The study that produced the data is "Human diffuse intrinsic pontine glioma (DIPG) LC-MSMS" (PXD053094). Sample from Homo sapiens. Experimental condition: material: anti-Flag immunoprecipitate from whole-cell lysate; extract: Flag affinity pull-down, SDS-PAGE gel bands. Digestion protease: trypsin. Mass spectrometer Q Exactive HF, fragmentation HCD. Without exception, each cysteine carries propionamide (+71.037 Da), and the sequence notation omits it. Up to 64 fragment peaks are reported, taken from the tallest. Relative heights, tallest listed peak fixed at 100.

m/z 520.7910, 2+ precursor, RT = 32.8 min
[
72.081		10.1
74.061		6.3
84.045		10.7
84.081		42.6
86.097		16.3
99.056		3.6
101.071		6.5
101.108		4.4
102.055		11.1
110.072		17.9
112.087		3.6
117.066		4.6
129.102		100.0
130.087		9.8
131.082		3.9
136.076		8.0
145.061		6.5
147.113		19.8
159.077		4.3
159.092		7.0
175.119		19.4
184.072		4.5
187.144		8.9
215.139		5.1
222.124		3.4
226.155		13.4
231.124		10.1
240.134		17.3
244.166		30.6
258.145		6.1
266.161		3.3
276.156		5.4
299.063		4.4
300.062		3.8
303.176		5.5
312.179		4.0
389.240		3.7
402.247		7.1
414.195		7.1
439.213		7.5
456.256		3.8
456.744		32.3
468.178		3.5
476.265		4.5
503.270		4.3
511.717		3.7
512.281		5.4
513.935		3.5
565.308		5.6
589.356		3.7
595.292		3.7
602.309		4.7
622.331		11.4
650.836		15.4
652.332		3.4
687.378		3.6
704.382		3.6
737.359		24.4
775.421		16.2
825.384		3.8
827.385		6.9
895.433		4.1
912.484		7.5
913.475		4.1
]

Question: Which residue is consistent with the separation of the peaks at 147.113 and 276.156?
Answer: The gap is 129.043, which matches glutamate (E), residue mass 129.043.

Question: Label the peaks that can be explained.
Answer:
immonium E-H2O 84.045
immonium K-NH3 84.081
immonium L/I 86.097
a(1) 101.108
immonium E 102.055
immonium H 110.072
y(1)-H2O 129.102
y(1)-NH3 130.087
y(1) 147.113
y(2)-H2O 258.145
b(2) 266.161
y(2) 276.156
y(3) 389.240
y(8)^2+ 456.744
precursor-NH3^2+ 512.281
y(5) 589.356
y(6) 704.382
y(7) 775.421
y(8) 912.484

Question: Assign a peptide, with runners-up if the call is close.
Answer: KHADSILEK - 0.98

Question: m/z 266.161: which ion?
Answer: Assignment for m/z 266.161: b(2), i.e. the first 2 residues (KH), charge 1+.

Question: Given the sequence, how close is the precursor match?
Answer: Taking 520.7904 as the calculated m/z, the error equals +1.2 ppm.

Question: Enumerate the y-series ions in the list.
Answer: y1, y2, y3, y5, y6, y7 and y8.

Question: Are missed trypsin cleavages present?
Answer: The missed-cleavage count is 1, with no cut after K1.